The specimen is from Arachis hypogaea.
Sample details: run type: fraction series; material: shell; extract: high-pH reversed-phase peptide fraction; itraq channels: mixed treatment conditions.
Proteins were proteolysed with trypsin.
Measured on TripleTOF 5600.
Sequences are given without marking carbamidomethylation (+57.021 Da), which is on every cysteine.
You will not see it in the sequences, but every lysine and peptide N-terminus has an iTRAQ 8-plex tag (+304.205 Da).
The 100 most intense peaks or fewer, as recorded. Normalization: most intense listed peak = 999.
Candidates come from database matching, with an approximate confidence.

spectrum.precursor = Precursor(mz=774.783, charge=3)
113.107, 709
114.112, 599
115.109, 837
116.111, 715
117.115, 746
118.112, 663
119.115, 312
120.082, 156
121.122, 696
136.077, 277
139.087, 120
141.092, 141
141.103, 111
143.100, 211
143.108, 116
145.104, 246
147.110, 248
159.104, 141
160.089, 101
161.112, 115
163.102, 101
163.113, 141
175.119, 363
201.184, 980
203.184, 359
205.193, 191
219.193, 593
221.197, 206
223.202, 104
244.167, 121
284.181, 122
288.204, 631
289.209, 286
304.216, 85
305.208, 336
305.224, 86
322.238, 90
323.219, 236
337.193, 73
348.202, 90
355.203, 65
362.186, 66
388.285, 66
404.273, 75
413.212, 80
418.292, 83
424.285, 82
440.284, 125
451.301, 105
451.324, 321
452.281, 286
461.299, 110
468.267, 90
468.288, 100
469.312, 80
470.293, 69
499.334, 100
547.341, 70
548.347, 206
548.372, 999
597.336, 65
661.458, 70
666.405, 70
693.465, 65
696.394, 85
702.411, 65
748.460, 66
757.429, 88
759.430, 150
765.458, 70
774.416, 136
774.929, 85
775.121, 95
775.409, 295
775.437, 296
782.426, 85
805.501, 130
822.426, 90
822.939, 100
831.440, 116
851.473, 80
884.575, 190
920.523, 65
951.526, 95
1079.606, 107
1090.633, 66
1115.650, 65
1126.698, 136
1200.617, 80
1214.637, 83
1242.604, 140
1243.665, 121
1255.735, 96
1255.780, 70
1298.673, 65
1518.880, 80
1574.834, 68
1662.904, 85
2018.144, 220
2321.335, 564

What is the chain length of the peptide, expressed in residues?
Peptide length = 12 residues.

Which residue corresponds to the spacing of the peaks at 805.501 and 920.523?
For a gap of 115.022, the match is aspartate (D), with residue mass 115.027.

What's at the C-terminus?
Lysine (K)

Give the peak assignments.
{"451.324": "y1", "548.372": "y2", "661.458": "y3", "805.501": "y5", "920.523": "y6", "452.281": "b1", "884.575": "b2", "499.334": "b3 2+", "1126.698": "b4", "1255.735": "b5", "759.430": "b7 2+", "1574.834": "b8", "831.440": "b9 2+", "822.939": "b9-NH3 2+", "424.285": "a1", "113.107": "reporter ion", "114.112": "reporter ion", "115.109": "reporter ion", "116.111": "reporter ion", "117.115": "reporter ion", "118.112": "reporter ion", "119.115": "reporter ion", "121.122": "reporter ion"}

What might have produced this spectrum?
FKIEEFDGSLPK
Confidence in the match: very high, 99%
Lower-ranked matches: nothing close

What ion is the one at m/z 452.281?
m/z: 452.281 | Ion: b1 | Description: the first residue (F), charge 1+

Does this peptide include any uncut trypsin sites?
Missed cleavages: 1; C-terminal to K2.